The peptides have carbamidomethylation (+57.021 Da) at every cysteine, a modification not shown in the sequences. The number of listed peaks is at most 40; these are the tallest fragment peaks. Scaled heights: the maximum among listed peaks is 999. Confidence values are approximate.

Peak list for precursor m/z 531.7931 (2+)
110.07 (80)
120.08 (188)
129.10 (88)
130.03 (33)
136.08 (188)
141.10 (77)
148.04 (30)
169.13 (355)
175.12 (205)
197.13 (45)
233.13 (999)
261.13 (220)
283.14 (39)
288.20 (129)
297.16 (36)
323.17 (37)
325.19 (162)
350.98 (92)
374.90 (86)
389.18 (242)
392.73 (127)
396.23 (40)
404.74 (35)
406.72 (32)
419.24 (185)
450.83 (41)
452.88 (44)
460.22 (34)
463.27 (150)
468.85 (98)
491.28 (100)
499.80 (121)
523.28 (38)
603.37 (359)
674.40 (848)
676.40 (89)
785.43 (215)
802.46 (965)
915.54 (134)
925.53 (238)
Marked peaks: y1 175.12; y2 288.20; y3 419.24; y5 603.37; y6 674.40; y7 802.46; y8 915.54; b2 261.13; b3 389.18; b4 460.22; y7-NH3 785.43; b2-CH4SO 197.13; b3-CH4SO 325.19; b4-CH4SO 396.23; a2 233.13; precursor-CH4SO^2 499.80; precursor-NH3^2 523.28
Sequences that fit:
1) M[Oxidation]LQAALMLR - very strong, 99%
Modified residues: oxidation on M1 | Calculated mass: 1061.5726 Da | Mass error: -0.9 ppm | Explained intensity: 68% | Protein match: Bifunctional epoxide hydrolase 2 (EPHX2, P34913) | Location: 105-113 | Observed mass: 1061.572 Da | Order not shown by the fragments: A5-L6

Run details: This one is from Homo sapiens. The data were collected using HCD fragmentation.